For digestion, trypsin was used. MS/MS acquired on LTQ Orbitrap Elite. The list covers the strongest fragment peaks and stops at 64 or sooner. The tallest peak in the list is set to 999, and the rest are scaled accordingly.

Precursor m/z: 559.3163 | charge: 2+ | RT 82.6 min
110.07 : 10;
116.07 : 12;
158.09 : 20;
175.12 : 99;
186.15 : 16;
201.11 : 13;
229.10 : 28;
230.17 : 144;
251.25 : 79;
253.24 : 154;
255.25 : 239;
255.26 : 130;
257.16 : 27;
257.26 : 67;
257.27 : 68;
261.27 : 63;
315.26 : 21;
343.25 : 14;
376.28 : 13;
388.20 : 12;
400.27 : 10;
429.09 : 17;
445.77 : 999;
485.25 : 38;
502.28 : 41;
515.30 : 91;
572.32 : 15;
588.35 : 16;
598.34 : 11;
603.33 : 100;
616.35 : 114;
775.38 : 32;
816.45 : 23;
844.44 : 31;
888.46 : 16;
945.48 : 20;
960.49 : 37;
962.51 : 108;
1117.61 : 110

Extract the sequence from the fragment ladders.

The precursor has m/z 559.3163 and charge 2+, which gives a neutral mass of 1116.618 Da.

The y ions, taken from the C-terminus, build up from water plus a proton (19.018):
y1 175.12: +156.10 = R
y? 502.28: +327.16 = an unread stretch
y? 603.33: +101.05 = T
y? 775.38: +172.05 = possibly D + G (order not shown)
Delta (MH+ - last y): 342.25 = L/I with the terminal +229.16

b series from the N-terminal end, starting value H+ (1.007):
b1 343.25: +342.24 = L/I with the terminal +229.16
b2 400.27: +57.02 = G
b3 515.30: +115.03 = D
b4 616.35: +101.05 = T
b6 844.44: +228.09 = possibly M + P, or N + N (order not shown)
Difference between MH+ less water and the last b ion: 255.17 = possibly R + V (order not shown)

b 844.44 plus y 175.12 differs from the neutral mass plus two protons by 99.07 = V

Combined: [TMT6plex]-LGDT(228.09 Da)VR. These steps give only the mass of each gap. L stands for leucine or isoleucine, which have the same mass.

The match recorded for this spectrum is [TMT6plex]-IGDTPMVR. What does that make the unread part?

Gap 228.09 -> PM (228.093)
Its calculated mass is 1116.616 Da, and the precursor gives 1116.618.

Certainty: 99%
Fragment ions: 158.09 y1-17, 175.12 y1, 230.17 intact tag, 257.16 y2-17, 315.26 a1, 343.25 b1, 388.20 y3-17, 400.27 b2, 485.25 y4-17, 502.28 y4, 515.30 b3, 588.35 a4, 598.34 b4-18, 603.33 y5, 616.35 b4, 775.38 y7, 816.45 a6, 844.44 b6